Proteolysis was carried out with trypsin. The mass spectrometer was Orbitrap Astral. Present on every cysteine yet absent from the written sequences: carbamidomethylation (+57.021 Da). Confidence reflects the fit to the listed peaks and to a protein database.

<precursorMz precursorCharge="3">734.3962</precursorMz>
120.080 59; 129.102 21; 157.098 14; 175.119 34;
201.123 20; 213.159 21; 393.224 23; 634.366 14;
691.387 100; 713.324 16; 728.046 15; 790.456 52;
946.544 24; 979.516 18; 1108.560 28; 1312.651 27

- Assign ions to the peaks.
  immonium F (120.080), GV-CO internal (129.102), GV internal (157.098), y1 (175.119), b2 (213.159), y3 (393.224), y5 (634.366), y6 (691.387), y7 (790.456), y9 (946.544), b10 (979.516), b11 (1108.560), b13 (1312.651)

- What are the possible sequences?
  1. VLLIHGSSGDEFGVVGQLFAR (prob. 0.99)

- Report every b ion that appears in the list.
  b2, b10, b11 and b13.